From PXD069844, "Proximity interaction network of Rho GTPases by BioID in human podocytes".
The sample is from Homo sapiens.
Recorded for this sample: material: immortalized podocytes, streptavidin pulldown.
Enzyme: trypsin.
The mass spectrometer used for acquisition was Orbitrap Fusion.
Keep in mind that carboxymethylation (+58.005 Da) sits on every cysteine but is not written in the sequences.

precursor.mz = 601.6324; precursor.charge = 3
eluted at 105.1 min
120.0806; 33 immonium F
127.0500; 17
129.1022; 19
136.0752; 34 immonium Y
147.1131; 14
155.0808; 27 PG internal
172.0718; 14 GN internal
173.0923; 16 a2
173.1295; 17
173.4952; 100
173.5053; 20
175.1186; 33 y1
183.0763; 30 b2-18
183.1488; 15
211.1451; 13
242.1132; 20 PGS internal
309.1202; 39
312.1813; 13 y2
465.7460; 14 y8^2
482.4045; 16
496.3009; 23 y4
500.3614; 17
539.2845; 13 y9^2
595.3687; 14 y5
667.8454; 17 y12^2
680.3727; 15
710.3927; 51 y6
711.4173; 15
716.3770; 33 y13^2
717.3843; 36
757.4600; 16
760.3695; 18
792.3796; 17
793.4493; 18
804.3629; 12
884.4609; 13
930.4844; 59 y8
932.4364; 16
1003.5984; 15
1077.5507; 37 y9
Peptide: EAGNPGSLFGYS(+27.99)VALHR
Assignment confidence: 0.90
Chemical formula: C80H119N23O25
Theoretical neutral mass: 1801.8747 Da
Precursor mass error: +0.3 ppm
Explained intensity: 50%
Backbone bonds with an ion: 9 of 16
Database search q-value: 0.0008
Source protein: Integrin alpha-3 (ITGA3, P26006)
Position in protein: 44-60
Organism: Homo sapiens
Neutral mass: 1801.875 Da